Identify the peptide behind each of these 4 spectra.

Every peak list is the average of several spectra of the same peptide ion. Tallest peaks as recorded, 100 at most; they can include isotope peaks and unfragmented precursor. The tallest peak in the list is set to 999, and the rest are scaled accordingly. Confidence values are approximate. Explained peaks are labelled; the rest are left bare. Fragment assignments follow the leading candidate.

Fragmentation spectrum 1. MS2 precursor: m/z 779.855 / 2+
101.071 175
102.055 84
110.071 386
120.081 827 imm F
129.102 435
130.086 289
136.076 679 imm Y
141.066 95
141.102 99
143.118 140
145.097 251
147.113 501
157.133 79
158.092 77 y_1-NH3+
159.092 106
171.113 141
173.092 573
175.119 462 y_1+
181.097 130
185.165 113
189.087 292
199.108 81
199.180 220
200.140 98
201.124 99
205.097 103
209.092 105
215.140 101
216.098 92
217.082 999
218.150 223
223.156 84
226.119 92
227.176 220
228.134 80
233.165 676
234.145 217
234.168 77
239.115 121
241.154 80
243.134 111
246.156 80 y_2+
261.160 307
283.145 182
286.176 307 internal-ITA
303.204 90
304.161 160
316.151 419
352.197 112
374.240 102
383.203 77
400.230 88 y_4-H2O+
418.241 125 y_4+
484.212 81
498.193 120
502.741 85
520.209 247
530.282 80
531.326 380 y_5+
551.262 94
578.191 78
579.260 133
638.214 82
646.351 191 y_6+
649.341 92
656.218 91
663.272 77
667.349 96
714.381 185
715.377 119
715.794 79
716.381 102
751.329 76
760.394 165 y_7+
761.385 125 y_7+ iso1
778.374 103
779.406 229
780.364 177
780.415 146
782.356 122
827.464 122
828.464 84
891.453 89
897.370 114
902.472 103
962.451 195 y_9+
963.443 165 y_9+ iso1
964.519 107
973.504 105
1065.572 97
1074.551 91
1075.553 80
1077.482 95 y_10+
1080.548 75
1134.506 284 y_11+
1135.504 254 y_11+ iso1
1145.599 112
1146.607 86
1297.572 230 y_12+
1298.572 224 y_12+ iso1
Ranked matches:
- IF[+0.9840]YGDSDNDITAAR: 99%
Elemental formula: C67H99N17O26 | Calculated mass: 1557.6947 Da | Matched intensity: 27% | Source protein: Class B acid phosphatase (aphA, P0AE22)

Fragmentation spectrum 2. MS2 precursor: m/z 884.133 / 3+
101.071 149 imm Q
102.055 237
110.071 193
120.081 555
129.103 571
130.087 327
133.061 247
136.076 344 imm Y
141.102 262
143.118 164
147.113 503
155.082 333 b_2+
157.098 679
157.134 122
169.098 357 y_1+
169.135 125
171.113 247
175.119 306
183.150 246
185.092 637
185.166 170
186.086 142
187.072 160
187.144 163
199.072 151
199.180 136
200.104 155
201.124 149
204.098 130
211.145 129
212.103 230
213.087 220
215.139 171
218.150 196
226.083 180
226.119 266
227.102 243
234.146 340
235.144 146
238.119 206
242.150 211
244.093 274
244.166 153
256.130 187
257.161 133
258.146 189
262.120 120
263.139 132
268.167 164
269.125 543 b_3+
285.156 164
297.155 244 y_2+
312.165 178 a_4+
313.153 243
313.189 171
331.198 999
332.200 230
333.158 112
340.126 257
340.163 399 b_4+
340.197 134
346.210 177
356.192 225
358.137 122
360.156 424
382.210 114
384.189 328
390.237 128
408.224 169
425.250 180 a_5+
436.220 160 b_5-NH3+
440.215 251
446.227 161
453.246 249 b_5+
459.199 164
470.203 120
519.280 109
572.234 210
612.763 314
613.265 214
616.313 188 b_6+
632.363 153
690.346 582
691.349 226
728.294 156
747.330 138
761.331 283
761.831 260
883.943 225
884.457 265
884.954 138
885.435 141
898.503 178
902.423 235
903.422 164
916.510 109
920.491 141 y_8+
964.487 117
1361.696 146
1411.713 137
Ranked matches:
- PGNALYVINPSTLVQYPLNDIAQK with a sodium ion in place of a proton (+21.982 Da); the site is not settled: 90%
Source protein: Uncharacterized protein YebY (yebY, P64506)

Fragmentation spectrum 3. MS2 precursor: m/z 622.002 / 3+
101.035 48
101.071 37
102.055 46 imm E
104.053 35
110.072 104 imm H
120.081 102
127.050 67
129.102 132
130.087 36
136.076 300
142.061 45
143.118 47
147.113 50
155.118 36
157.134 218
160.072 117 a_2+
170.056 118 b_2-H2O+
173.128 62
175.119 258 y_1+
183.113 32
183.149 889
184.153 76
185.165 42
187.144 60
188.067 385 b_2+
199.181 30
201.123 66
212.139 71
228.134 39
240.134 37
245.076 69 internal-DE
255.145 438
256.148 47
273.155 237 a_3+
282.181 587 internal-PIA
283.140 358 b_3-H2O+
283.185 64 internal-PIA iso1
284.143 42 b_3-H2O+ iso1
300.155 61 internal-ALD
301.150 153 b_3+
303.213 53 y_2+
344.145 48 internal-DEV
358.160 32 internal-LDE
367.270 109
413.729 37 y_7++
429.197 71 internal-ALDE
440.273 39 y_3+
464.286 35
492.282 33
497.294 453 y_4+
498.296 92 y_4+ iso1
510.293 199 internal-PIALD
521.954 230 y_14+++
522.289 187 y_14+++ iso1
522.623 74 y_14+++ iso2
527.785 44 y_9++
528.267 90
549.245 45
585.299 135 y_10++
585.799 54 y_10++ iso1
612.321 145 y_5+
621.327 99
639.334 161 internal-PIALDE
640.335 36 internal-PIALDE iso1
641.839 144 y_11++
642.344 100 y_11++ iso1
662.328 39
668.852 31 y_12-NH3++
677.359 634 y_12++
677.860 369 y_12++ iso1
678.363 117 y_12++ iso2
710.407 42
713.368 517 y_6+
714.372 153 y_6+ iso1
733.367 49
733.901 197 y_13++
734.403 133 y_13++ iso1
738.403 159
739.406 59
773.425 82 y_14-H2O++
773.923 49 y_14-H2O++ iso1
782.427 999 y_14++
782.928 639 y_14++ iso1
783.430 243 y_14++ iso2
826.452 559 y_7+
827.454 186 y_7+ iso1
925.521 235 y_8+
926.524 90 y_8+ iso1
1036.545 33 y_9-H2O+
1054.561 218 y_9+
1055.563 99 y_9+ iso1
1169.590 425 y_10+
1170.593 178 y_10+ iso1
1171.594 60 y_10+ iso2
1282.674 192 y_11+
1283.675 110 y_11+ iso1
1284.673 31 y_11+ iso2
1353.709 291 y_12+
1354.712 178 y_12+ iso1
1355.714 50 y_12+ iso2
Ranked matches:
- GS[+43.0058]LPIALDEVITDGHKR: 99%
Elemental formula: C80H134N24O27 | Calculated mass: 1862.9850 Da | Matched intensity: 76% | Source protein: Bifunctional aldehyde-alcohol dehydrogenase AdhE (adhE, P0A9Q7)

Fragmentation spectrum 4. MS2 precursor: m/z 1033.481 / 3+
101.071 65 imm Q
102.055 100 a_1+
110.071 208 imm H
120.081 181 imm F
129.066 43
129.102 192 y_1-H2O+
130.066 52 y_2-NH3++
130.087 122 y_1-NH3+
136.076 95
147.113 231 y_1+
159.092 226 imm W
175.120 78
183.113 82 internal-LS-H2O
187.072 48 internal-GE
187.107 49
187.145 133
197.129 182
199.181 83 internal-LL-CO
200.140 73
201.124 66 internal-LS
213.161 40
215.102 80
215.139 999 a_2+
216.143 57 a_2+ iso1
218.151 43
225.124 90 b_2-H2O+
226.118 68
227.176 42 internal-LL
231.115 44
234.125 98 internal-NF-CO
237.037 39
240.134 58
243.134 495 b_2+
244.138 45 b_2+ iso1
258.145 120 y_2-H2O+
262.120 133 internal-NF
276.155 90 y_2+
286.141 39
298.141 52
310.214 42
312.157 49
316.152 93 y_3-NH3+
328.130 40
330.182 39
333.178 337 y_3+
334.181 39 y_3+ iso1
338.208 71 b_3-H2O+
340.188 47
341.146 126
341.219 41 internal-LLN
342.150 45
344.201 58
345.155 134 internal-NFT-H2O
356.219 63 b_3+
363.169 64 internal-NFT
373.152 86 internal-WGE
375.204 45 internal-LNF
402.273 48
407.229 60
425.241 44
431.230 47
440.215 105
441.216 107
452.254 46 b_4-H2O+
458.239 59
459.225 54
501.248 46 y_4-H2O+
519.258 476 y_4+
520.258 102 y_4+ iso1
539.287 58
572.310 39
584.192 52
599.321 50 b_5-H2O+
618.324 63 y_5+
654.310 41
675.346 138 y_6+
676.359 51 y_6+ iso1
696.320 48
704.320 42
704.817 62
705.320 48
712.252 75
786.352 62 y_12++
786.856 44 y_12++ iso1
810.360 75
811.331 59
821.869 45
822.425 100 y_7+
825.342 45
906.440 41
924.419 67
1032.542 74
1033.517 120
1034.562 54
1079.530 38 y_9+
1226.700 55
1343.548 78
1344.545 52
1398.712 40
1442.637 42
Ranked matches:
- ELLNFTLLSDEDHQVC[+162.0528]EQFGVWGEK: 99%
Elemental formula: C137H204N32O48S | Calculated mass: 3097.4226 Da | Matched intensity: 64% | Source protein: Peroxiredoxin Bcp (bcp, P0AE52)

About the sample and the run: Sampled organism(s): Escherichia coli. Peptides were fragmented with HCD.